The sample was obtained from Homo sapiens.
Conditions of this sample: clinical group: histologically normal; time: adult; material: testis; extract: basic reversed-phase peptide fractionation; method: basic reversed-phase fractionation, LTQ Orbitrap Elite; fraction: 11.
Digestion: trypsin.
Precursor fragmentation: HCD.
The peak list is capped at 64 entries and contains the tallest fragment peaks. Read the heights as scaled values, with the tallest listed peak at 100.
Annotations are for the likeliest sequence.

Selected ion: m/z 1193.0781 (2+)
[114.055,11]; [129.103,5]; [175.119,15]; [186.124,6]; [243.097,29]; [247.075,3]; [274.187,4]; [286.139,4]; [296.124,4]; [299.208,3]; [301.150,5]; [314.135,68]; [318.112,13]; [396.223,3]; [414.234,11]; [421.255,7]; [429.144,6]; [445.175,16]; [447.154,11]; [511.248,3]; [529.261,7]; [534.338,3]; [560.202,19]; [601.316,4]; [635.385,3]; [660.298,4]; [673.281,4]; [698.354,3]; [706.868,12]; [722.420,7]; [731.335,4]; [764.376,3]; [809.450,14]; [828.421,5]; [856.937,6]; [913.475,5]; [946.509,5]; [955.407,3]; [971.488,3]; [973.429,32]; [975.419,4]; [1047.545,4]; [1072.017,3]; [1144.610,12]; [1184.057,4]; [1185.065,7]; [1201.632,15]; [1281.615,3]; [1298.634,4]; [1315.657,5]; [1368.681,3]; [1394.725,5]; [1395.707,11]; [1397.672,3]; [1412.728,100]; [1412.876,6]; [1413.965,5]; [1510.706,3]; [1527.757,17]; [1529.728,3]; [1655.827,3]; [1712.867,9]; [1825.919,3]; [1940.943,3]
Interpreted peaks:
* 175.12 = y1
* 274.19 = y2
* 421.26 = y3
* 534.34 = y4
* 635.39 = y5
* 722.42 = y6
* 809.45 = y7
* 946.51 = y8
* 1144.61 = y10
* 1201.63 = y11
* 601.32 = y11²⁺
* 1412.73 = y13
* 706.87 = y13²⁺
* 1527.76 = y14
* 764.38 = y14²⁺
* 828.42 = y15²⁺
* 1712.87 = y16
* 856.94 = y16²⁺
* 913.48 = y17²⁺
* 114.06 = b1
* 243.10 = b2
* 314.14 = b3
* 445.18 = b4
* 560.20 = b5
* 673.28 = b6
* 973.43 = b9
* 1394.73 = y13-H2O
* 1395.71 = y13-NH3
* 698.35 = y13-NH3²⁺
* 296.12 = b3-H2O
* 286.14 = a3
* 186.12 = internal GK
* 247.08 = internal MD
* 299.21 = internal LGK
* 301.15 = internal GKD
* 318.11 = internal AMD
* 414.23 = internal DLGK
* 447.15 = internal EAMD
Peptide call: (+42.01)-AEAMDLGKDPNGPTHSSTLFVR
Match probability: 0.99
Competing matches: n/a
Modifications: acetylation on the N-terminus
Formula: C102H161N29O35S
Monoisotopic mass: 2384.1431 Da
Precursor error: -0.6 ppm
Explained intensity: 83%
Bond coverage: 19 of 21
Taxon: Homo sapiens
Measured neutral mass: 2384.142 Da
Order taken from the database: P10-N11, P13-T14